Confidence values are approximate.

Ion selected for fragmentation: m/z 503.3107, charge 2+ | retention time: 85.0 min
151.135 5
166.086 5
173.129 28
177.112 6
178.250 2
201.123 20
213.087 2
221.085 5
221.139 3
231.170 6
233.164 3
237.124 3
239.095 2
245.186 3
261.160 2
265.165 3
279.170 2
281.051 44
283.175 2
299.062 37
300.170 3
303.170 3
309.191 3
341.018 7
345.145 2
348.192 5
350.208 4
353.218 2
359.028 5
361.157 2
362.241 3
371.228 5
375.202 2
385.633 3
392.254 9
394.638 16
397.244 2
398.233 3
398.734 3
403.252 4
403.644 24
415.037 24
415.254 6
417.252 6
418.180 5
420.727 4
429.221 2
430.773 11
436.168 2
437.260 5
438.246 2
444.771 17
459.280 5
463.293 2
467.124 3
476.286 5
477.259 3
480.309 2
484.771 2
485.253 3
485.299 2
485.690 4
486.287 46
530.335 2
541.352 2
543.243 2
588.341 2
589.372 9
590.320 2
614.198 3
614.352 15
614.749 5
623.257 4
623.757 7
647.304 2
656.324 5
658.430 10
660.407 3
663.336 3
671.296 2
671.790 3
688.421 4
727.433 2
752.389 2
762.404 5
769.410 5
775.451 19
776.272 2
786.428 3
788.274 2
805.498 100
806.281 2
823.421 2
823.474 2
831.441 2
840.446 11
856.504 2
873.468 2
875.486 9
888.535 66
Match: SLFKIWLV
Match probability: 99%
Theoretical neutral mass: 1004.6059 Da
Share of listed intensity explained: 39%
Bonds covered: 6 of 7
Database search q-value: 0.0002
Protein's organism: Homo sapiens
Observed mass: 1004.607 Da
What each peak is: 231.170 y2; 417.252 y3; 530.335 y4; 658.430 y5; 805.498 y6; 403.252 y6^2+; 201.123 b2; 348.192 b3; 476.286 b4; 589.372 b5; 775.451 b6; 888.535 b7; 444.771 b7^2+; 173.129 a2; 541.352 KIWL internal
Another precursor seems to contribute: EEIGNILAF, 2+, precursor 503.26. Ions: 166.086 y1; 237.124 y2; 350.208 y3; 463.293 y4; 543.243 b5; 656.324 b6; 769.410 b7; 840.446 b8

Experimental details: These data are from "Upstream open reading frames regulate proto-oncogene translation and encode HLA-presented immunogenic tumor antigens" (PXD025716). The sample comes from Homo sapiens. The workflow contained no protease digestion step. Fragmentation | CID.